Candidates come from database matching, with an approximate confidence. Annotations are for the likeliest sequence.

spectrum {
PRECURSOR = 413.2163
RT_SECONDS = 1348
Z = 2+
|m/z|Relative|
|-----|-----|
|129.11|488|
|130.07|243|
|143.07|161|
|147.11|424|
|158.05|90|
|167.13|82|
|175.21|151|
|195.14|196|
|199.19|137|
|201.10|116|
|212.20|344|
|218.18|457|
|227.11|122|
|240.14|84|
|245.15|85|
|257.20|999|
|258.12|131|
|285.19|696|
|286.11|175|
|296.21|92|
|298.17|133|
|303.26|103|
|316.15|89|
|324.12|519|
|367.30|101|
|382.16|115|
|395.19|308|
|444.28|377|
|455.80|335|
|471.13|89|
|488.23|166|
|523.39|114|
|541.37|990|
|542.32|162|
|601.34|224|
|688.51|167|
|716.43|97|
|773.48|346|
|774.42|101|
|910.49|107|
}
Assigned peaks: 147.11: y1, 218.18: y2, 444.28: y4, 541.37: y5, 688.51: y6, 285.19: b2, 382.16: b3, 240.14: b4++, 129.11: y1-H2O, 201.10: y2-NH3, 257.20: a2, 542.32: y5 isotope
Suggested sequence: HFPPEAK
Posterior probability: 99%
Calculated monoisotopic mass: 824.4181 Da | Error: -0.0 ppm | Bond coverage: 6 of 6 | Protein match: PgPepO oligopeptidase Metallo peptidase MEROPS family M13 (MSMEI_0227, I7FCS2)

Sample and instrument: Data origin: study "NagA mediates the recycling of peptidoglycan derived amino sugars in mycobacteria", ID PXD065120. The biological material was derived from Mycolicibacterium smegmatis. Conditions of this sample: material: whole cells; medium: Middlebrook 7H9; time: mid-exponential phase (OD600 0.8); genotype: wild type. Proteins were cut into peptides with trypsin. Spectra from Orbitrap Fusion. Fragment tolerance: 0.5 m/z.